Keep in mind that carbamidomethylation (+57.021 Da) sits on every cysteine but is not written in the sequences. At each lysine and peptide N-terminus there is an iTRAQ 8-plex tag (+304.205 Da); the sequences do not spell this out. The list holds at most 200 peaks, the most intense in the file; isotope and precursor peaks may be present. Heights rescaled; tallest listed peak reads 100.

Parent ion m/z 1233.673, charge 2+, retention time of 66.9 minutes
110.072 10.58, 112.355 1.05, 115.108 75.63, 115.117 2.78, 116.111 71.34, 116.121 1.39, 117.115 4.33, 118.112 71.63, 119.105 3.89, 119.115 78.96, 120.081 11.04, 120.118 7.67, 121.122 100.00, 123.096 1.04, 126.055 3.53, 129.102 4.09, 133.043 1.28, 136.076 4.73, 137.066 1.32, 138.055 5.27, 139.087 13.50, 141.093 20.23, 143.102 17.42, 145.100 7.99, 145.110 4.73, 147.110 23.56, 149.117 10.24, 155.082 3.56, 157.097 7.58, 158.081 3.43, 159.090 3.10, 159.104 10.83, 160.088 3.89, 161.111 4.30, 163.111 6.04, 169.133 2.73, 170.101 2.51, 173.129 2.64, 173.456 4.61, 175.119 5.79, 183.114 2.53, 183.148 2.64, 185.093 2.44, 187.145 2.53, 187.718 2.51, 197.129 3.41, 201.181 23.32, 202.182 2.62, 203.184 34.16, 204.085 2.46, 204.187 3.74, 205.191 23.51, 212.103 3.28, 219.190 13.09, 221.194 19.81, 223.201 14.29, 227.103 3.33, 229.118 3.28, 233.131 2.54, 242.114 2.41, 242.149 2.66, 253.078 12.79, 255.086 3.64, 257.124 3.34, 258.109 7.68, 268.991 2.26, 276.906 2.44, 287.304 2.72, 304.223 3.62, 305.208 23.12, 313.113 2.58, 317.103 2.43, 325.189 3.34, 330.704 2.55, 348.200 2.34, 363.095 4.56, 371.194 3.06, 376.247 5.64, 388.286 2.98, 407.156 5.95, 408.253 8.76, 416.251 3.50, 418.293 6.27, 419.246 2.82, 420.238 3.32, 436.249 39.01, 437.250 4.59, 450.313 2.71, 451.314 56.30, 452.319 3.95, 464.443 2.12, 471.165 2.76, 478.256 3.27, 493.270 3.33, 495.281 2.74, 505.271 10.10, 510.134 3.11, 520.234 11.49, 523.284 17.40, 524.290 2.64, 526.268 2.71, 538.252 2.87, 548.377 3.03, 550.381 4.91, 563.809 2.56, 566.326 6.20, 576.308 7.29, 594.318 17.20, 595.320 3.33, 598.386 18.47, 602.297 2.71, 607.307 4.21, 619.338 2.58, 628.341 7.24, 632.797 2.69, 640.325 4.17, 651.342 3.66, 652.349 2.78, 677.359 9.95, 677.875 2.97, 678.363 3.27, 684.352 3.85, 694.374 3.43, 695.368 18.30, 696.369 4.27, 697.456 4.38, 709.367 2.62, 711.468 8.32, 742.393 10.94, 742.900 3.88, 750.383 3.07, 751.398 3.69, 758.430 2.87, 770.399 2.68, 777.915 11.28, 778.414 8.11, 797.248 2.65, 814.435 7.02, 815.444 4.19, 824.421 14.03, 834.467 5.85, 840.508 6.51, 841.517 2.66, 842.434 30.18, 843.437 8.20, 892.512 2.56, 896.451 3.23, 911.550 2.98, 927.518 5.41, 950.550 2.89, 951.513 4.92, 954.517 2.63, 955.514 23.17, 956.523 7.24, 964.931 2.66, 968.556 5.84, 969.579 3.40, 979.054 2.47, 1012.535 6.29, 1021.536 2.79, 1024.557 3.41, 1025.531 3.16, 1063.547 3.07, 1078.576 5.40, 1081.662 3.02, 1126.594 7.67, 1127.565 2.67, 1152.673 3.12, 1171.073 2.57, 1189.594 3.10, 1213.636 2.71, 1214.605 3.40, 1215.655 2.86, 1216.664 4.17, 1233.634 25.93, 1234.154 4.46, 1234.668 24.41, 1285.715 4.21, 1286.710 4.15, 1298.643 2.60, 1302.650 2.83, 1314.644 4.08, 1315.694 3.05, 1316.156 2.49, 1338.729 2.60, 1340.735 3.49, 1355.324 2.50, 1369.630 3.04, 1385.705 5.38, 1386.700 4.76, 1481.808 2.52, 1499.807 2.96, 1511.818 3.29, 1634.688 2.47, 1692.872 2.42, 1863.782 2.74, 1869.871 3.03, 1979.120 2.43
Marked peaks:
| m/z | ion |
|---|---|
| 451.314 | y1 +K |
| 598.386 | y2 +F |
| 711.468 | y3 +L |
| 840.508 | y4 +E |
| 968.556 | y5 +Q |
| 1081.662 | y6 +I |
| 1152.673 | y7 +A |
| 1511.818 | y11 |
| 436.249 | b1 +M |
| 523.284 | b2 +S |
| 594.318 | b3 +A |
| 695.368 | b4 +T |
| 842.434 | b5 +F |
| 955.514 | b6 +I |
| 1012.535 | b7 +G |
| 1126.594 | b8 +N |
| 1314.644 | b10 +ST |
| 1385.705 | b11 +A |
| 950.550 | y5-H2O |
| 505.271 | b2-H2O |
| 576.308 | b3-H2O |
| 677.359 | b4-H2O |
| 824.421 | b5-H2O |
| 408.253 | a1 |
| 495.281 | a2 |
| 566.326 | a3 |
| 814.435 | a5 |
| 927.518 | a6 |
| 305.208 | tag ion |
| 115.108 | reporter |
| 115.117 | reporter |
| 116.111 | reporter |
| 116.121 | reporter |
| 117.115 | reporter |
| 118.112 | reporter |
| 119.105 | reporter |
| 119.115 | reporter |
| 120.118 | reporter |
| 121.122 | reporter |
| 437.250 | b1 isotope |
| 452.319 | y1 isotope |
| 524.290 | b2 isotope |
| 595.320 | b3 isotope |
| 678.363 | b4-H2O isotope |
| 696.369 | b4 isotope |
| 815.444 | a5 isotope |
| 841.517 | y4 isotope |
| 843.437 | b5 isotope |
| 956.523 | b6 isotope |
| 1386.700 | b11 isotope |
Peptide call: MSATFIGNSTAIQELFK (confidence 98%)
Chemical formula: C97[13C]14H180N26[15N]2O32S; Theoretical neutral mass: 2465.3450 Da; Explained intensity: 52%; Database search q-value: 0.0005; Measured neutral mass: 2465.331 Da; Residues whose order the peaks leave open: S9-T10

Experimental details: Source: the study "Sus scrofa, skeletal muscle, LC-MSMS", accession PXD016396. Species: Sus scrofa domesticus. Conditions of this sample: run type: fraction series; strain: Duroc x Landrace x Large White crossbred; material: longissimus dorsi skeletal muscle; multiplexed diets: control (1.31% lysine), lysine deficiency (0.83% lysine), lysine rescue, pooled reference; fraction: 10. The peptides result from digestion with trypsin. The mass spectrometer used was Orbitrap Fusion, with HCD as the fragmentation method.